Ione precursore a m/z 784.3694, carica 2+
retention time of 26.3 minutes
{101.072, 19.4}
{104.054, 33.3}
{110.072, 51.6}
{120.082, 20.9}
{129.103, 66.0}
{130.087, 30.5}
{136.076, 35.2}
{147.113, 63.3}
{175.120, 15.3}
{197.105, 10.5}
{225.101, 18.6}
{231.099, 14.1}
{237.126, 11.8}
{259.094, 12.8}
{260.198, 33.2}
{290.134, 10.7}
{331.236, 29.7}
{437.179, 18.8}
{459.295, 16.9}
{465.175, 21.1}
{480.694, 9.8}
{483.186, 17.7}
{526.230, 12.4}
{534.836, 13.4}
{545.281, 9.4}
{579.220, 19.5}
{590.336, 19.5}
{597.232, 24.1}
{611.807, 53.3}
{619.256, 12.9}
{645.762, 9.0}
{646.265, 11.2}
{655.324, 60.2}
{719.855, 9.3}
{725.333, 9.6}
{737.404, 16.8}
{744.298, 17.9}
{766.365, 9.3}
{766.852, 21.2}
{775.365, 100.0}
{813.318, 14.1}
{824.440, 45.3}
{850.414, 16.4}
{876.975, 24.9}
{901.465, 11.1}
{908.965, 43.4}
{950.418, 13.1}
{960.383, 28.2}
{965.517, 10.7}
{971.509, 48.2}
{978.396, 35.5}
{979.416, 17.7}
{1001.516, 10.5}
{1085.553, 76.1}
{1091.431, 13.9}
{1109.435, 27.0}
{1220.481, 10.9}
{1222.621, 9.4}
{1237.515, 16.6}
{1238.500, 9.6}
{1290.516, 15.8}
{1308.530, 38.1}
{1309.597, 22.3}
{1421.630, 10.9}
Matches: {"EESHNFSFMQAIK": "near certain, 99%"}
Molecular formula: C69H102N18O22S
Mass error: +6.7 ppm
Intensity explained: 78%
Bond coverage: 12 of 12
Fragment ions:
- p-H2O^2, 775.365
- y9, 1085.553
- y1-H2O, 129.103
- y1, 147.113
- y11^2, 655.324
- y10^2, 611.807
- Imm-H, 110.072
- y8, 971.509
- y7, 824.440
- b11, 1308.530
- b8, 978.396
- Imm-M, 104.054
- y2, 260.198
- y1-NH3, 130.087
- y3, 331.236
- b8-H2O, 960.383
- b9, 1109.435
- b5, 597.232
- b4-H2O, 465.175
- Imm-F, 120.082
- b5-H2O, 579.220
- y5, 590.336
- Imm-Q, 101.072
- int. SH, 225.101
- b6, 744.298
- b4, 483.186
- y4, 459.295
- y6, 737.404
- b10, 1237.515
- b11-H2O, 1290.516
- a2, 231.099
- b7-H2O, 813.318
- b9-H2O, 1091.431
- b10^2, 619.256
- b2, 259.094
- b11-NH3^2, 646.265
- b10-NH3, 1220.481
- b12, 1421.630
- int. SH-CO, 197.105
- b8-H2O^2, 480.694
- y10, 1222.621
- y12^2, 719.855
- b11-H2O^2, 645.762

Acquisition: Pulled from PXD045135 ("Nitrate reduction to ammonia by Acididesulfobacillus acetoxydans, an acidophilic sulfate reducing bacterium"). Organism of origin: Acididesulfobacillus acetoxydans. Conditions of this sample: strain: DSM 29876; material: cells; medium: anoxic basal medium with glycerol and yeast extract; time: mid-exponential phase; treatment: nitrate as electron acceptor (20 mM nitrate). Enzyme: trypsin. Mass spectrometer: Orbitrap Exploris 480. Fragmentation method: HCD.